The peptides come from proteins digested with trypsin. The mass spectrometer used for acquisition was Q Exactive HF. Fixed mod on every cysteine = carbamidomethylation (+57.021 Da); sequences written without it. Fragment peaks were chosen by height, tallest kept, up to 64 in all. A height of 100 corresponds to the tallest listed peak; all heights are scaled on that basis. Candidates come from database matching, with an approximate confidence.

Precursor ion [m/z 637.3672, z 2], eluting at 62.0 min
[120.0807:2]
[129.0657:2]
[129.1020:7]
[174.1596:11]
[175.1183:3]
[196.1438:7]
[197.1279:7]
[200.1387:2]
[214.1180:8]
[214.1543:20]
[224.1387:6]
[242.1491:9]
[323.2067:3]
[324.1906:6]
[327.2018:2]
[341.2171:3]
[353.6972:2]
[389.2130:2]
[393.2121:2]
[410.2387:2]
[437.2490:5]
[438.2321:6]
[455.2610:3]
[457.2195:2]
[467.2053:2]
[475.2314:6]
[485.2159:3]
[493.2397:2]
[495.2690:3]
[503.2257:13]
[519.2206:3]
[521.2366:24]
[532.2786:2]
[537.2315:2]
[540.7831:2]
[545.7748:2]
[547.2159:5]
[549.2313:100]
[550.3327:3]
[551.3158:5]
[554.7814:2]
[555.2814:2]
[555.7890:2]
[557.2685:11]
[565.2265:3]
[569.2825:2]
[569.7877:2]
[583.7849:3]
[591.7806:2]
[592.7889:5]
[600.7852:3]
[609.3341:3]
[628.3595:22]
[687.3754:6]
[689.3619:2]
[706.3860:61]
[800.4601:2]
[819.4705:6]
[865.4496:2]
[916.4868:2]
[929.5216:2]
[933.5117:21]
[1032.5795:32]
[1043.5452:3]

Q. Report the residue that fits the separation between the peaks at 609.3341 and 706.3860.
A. For a gap of 97.0519, the match is proline (P), with residue mass 97.0528.

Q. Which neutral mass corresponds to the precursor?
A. (m/z − 1.00728) × 2 = 1272.720 Da.

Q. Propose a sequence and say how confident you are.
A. QIVNIPSFTVR (99%)

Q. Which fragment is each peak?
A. 120.0807 (imm. F), 175.1183 (y1), 214.1180 (VN internal), 214.1543 (a2), 224.1387 (b2-18), 242.1491 (b2), 323.2067 (b3-18), 324.1906 (b3-17), 327.2018 (IVN internal), 341.2171 (b3), 353.6972 (y6^2), 410.2387 (y7^2), 437.2490 (b4-18), 438.2321 (b4-17), 455.2610 (b4), 532.2786 (PSFTV internal), 550.3327 (b5-18), 551.3158 (b5-17), 609.3341 (y5), 628.3595 (p-18^2), 689.3619 (y6-17), 706.3860 (y6), 819.4705 (y7), 916.4868 (y8-17), 933.5117 (y8), 1032.5795 (y9)